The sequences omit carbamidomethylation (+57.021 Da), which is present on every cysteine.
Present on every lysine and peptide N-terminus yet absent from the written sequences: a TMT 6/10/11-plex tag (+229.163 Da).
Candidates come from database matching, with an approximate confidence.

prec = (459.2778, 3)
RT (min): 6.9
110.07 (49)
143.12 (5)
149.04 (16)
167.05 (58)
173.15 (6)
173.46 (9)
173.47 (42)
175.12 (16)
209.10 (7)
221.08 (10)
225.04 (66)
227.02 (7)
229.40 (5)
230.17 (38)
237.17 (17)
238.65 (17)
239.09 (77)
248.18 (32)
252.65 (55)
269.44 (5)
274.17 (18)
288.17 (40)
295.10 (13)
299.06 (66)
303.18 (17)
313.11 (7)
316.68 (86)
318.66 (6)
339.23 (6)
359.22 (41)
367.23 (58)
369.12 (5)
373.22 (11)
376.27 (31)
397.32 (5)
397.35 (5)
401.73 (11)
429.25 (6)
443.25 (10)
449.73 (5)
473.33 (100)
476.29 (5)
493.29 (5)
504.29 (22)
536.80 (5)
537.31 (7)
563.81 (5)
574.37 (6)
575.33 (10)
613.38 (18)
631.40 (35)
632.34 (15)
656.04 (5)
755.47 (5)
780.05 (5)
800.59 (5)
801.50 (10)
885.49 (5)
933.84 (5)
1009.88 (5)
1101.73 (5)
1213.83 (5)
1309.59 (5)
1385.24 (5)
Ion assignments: y1+ 376.27 | y2+ 473.33 | y2++ 237.17 | y3+ 574.37 | y4+ 631.40 | y6+ 801.50 | b1+ 367.23 | b2+ 504.29 | b2++ 252.65 | b3+ 575.33 | b3++ 288.17 | b4+ 632.34 | b4++ 316.68 | b5++ 373.22 | b6++ 401.73 | y4-H2O+ 613.38 | b7-H2O+ 885.49 | b7-H2O++ 443.25 | a1+ 339.23 | a2+ 476.29 | HA internal 209.10 | imm H 110.07 | cleaved tag 230.17
Call: HHAGIGTPK
Confidence: 0.99
Also possible: none in contention
Precursor error: -1.6 ppm
Protein's organism: Chaetomium thermophilum

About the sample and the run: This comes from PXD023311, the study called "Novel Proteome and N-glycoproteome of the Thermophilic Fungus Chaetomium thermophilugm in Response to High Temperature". Sample: Thermochaetoides thermophila. Recorded for this sample: strain: CGMCC 3.17990; material: mycelium; medium: CCM medium; time: 3 days growth; temperature: 30, 50 and 55 °C mixed in one TMT set; fraction: 14. Protease: trypsin. The spectra come from Q Exactive Plus, and fragmentation was by HCD.